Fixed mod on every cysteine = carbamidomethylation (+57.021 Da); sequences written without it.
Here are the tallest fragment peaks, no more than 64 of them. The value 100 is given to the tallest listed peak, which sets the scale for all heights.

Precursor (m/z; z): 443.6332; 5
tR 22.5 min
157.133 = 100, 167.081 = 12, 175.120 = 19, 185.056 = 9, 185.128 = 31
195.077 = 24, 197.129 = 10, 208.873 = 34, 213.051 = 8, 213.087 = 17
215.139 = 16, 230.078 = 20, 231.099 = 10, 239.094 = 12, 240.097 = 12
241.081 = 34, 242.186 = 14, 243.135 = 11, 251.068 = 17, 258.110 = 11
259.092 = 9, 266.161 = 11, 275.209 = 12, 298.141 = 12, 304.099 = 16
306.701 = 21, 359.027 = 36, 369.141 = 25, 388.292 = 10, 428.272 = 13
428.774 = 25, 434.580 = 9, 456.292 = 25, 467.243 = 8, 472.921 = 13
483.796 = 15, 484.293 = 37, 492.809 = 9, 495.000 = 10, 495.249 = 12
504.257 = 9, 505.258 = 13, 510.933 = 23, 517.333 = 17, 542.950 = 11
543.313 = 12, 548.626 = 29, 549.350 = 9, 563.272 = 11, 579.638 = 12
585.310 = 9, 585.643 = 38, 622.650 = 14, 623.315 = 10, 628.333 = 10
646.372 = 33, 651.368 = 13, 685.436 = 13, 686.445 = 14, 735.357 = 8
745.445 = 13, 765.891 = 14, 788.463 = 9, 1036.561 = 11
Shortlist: {"ALEEQLNDHKYQVEELKK": "firm"}
PTMs: none; Elemental formula: C97H156N26O33; Calculated mass: 2213.1328 Da; Matched intensity: 30%; Bond coverage: 11 of 17; Source protein: Myosin motor domain-containing protein (pdam_00004233, A0A3M6UH47); Neutral mass: 2213.130 Da
Peaks accounted for:
157.133 = 100 <a2>, 167.081 = 12 <none>, 175.120 = 19 <none>, 185.056 = 9 <none>, 185.128 = 31 <b2>
195.077 = 24 <none>, 197.129 = 10 <none>, 208.873 = 34 <none>, 213.051 = 8 <none>, 213.087 = 17 <none>
215.139 = 16 <none>, 230.078 = 20 <none>, 231.099 = 10 <none>, 239.094 = 12 <none>, 240.097 = 12 <none>
241.081 = 34 <none>, 242.186 = 14 <none>, 243.135 = 11 <none>, 251.068 = 17 <none>, 258.110 = 11 <none>
259.092 = 9 <none>, 266.161 = 11 <none>, 275.209 = 12 <y2>, 298.141 = 12 <none>, 304.099 = 16 <none>
306.701 = 21 <none>, 359.027 = 36 <none>, 369.141 = 25 <none>, 388.292 = 10 <y3>, 428.272 = 13 <none>
428.774 = 25 <none>, 434.580 = 9 <y10³⁺>, 456.292 = 25 <none>, 467.243 = 8 <none>, 472.921 = 13 <y11³⁺>
483.796 = 15 <none>, 484.293 = 37 <none>, 492.809 = 9 <none>, 495.000 = 10 <none>, 495.249 = 12 <none>
504.257 = 9 <none>, 505.258 = 13 <none>, 510.933 = 23 <y12³⁺>, 517.333 = 17 <y4>, 542.950 = 11 <none>
543.313 = 12 <none>, 548.626 = 29 <y13³⁺>, 549.350 = 9 <none>, 563.272 = 11 <none>, 579.638 = 12 <none>
585.310 = 9 <none>, 585.643 = 38 <none>, 622.650 = 14 <none>, 623.315 = 10 <none>, 628.333 = 10 <none>
646.372 = 33 <y5>, 651.368 = 13 <y10²⁺>, 685.436 = 13 <none>, 686.445 = 14 <none>, 735.357 = 8 <b12²⁺>
745.445 = 13 <y6>, 765.891 = 14 <y12²⁺>, 788.463 = 9 <none>, 1036.561 = 11 <y8>

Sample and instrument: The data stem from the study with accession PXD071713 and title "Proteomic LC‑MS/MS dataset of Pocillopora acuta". This one is from Pocillopora acuta. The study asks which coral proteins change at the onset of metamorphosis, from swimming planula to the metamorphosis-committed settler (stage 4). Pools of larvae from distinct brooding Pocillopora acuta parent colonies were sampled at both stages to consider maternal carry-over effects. Conditions of this sample: material: whole larvae (pool of 10); time: stage 4 settler. Digest: trypsin. MS/MS on Q Exactive HF, fragmentation by HCD.